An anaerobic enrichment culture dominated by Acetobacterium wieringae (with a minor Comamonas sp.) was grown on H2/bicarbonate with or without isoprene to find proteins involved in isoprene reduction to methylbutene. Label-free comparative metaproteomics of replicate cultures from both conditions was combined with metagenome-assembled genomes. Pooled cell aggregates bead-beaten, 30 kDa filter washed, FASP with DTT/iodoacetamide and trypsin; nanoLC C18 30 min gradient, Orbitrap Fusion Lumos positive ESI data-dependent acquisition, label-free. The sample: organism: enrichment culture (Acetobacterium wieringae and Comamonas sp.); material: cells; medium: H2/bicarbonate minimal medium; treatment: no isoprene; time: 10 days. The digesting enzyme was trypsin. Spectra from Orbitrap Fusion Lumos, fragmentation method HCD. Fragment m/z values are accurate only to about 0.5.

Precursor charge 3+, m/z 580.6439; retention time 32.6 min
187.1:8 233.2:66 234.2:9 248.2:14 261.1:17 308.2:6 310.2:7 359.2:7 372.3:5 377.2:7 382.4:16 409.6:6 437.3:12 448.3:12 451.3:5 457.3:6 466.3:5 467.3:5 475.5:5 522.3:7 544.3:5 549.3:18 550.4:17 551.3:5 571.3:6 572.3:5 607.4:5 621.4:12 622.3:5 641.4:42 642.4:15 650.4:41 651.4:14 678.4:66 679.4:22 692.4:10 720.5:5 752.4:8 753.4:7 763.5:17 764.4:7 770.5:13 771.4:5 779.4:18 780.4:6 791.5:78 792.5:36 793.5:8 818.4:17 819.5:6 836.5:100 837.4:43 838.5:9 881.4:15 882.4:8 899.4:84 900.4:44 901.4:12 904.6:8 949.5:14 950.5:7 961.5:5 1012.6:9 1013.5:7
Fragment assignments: 836.5 is y8 | 791.5 is b8 | 678.4 is b7 | 837.4 is y8+i | 650.4 is y6 | 792.5 is b8+i | 679.4 is b7+i | 779.4 is y7 | 549.3 is y5 | 818.4 is y8-H2O | 949.5 is y9 | 248.2 is y2 | 651.4 is y6+i | 437.3 is b4 | 621.4 is b6 | 448.3 is y4 | 904.6 is b9 | 522.3 is a5 | 950.5 is y9+i | 359.2 is y3-H2O | 377.2 is y3 | 819.5 is y8-H2O+i | 308.2 is b3 | 780.4 is y7+i | 961.5 is b10 | 622.3 is b6+i | 466.3 is y9-H2O²⁺
Top hit: VAHEIAGLLGETTAETK
Conf.: almost certain, 99%
Formula: C75H126N20O27
Matched intensity: 53%
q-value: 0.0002
Order not fixed by the main ion series: V1-H3, I5-A6, T16-K17